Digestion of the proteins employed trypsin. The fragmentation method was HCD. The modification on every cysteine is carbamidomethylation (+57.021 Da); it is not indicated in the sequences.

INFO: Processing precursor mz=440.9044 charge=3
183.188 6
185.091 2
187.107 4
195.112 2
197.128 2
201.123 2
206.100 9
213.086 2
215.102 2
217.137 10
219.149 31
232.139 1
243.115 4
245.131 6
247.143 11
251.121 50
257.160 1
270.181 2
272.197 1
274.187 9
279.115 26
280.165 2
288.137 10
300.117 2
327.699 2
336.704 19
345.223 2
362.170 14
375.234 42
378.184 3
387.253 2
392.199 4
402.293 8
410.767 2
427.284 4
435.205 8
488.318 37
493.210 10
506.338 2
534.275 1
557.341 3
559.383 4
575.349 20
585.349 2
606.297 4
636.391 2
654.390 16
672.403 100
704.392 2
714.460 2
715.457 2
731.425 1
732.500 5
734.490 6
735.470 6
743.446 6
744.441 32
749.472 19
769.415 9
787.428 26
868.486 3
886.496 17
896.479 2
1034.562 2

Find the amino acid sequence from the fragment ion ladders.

Since the precursor at m/z 440.9044 has charge 3+, its neutral mass is 1319.691 Da.

In the y series, reading runs from the C-terminus and begins at water plus a proton (19.018):
y2 274.187: +255.169 = a gap (could be R + V, in either order)
y3 375.234: +101.047 = T
y4 488.318: +113.084 = L/I
y5 575.349: +87.031 = S
y6 672.403: +97.054 = P
y7 787.428: +115.025 = D
y8 886.496: +99.068 = V
Intact peptide (MH+) less the final y ion: 434.20 = residues not identified by this step

b series, read from the N-terminus, beginning at a proton (1.007):
b2 288.137: +287.130 = a gap (could be M + R, or T + W, in either order)
b3 435.205: +147.068 = F
b4 534.275: +99.070 = V

Putting the steps together: {287.130}FVDPSLT{255.169}. This is not a full sequence. L stands for leucine or isoleucine, which have the same mass.

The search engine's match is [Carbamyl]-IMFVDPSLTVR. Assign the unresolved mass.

[Carbamyl]-IM accounts for the 287.130 gap (calc. 287.130).
VR accounts for the 255.169 gap (calc. 255.170).
The peptide's calculated mass is 1319.691 Da.

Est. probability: 99%
Assignments: 672.403 y6+, 251.121 internal MF-CO, 375.234 y3+, 488.318 y4+, 219.149 internal FV-CO, 787.428 y7+, 279.115 internal MF, 575.349 y5+, 336.704 y6++, 886.496 y8+, 654.390 y6-H2O+, 362.170 internal FVD, 247.143 internal FV, 288.137 b2+, 493.210 internal MFVD, 769.415 y7-H2O+, 274.187 y2+, 435.205 b3+, 187.107 internal VD-CO, 557.341 y5-H2O+, 868.486 y8-H2O+, 378.184 internal MFV, 327.699 y6-H2O++, 185.091 internal PS, 300.117 internal DPS, 213.086 internal DP, 201.123 internal SL, 215.102 internal VD, 257.160 y2-NH3+, 534.275 b4+